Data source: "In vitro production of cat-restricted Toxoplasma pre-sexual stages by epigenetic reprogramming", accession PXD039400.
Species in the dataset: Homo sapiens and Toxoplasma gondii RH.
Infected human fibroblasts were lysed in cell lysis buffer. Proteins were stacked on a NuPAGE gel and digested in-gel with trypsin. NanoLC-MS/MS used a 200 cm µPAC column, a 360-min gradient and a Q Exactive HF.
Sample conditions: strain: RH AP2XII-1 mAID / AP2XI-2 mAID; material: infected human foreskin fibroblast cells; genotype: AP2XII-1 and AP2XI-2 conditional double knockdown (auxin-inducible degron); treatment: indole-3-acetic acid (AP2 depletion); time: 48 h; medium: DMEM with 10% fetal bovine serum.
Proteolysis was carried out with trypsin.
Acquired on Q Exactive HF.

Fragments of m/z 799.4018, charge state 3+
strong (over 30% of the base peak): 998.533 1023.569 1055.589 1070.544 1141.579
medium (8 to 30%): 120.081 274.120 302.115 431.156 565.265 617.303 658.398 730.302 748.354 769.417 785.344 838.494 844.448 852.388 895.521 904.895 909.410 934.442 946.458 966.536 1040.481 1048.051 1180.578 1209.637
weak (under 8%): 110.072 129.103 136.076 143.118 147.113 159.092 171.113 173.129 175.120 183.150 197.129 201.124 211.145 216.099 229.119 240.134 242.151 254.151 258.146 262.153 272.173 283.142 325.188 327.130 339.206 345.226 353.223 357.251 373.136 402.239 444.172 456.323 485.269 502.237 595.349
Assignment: DWEVEALESQWGAGPDGLVLPK (prob. 90%)
Calculated mass: 2395.1696 Da | Intensity explained: 24% | Backbone bonds with an ion: 9 of 21 | Taxon: Toxoplasma gondii | Observed mass: 2395.184 Da | Order taken from the database: D1-W2, V4-A6, L7-W11, G12-A13, P15-L18, L20-P21
Matched peaks: y1-H2O (129.103), y1 (147.113), immonium W (159.092), a2 (274.120), GAGP internal (283.142), b2 (302.115), GPDG internal (327.130), y3 (357.251), b3 (431.156), y4 (456.323), PDGLVL internal (595.349), b6 (730.302), y8 (838.494), y9 (895.521), y11 (1023.569), y20^2+ (1048.051)